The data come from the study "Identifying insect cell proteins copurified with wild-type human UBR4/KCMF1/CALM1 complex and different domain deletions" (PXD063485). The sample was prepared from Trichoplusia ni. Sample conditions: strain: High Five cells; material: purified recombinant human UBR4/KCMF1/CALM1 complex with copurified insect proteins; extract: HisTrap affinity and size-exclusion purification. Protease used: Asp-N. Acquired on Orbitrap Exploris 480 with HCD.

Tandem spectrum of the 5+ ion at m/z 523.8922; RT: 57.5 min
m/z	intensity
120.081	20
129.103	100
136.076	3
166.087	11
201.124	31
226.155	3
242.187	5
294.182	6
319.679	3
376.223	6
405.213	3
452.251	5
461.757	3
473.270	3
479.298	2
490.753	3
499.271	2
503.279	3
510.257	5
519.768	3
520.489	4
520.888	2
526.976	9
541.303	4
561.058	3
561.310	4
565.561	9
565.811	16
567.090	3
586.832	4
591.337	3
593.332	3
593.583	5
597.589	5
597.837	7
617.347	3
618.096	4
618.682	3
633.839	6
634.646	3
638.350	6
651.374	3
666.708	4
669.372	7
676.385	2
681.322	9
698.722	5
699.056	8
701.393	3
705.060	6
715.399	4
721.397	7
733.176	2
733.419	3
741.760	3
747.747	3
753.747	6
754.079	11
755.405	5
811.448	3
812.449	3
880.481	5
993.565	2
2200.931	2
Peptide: DLKPPEKNDLKTDKIEIKSEKF 99%
Molecular formula: C117H195N29O38; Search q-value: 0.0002; Source protein: Uncharacterized protein LOC113496134 (LOC113496134, A0A7E5VRY9); Protein positions: 850-871; Organism: Trichoplusia ni; Observed mass: 2614.425 Da; Residues the ladder does not order: D1-K3, P5-N8, T12-K14, S19-E20
Matched peaks: 166.087 = y1 +F, 294.182 = y2 +K, 510.257 = y4 +SE, 638.350 = y5 +K, 319.679 = y5^2, 376.223 = y6^2 +I, 880.481 = y7 +E, 993.565 = y8 +I, 669.372 = y11^2 +TDK, 733.419 = y12^2 +K, 526.976 = y13^3 +L, 721.397 = y18^3, 753.747 = y19^3 +P, 461.757 = b8^2, 405.213 = y3-18, 201.124 = a2, 520.489 = prec-17^5, 452.251 = int KPPE, 473.270 = int KTDK, 681.322 = int PPEKND, 120.081 = Imm-F, 754.079 = y19^3+i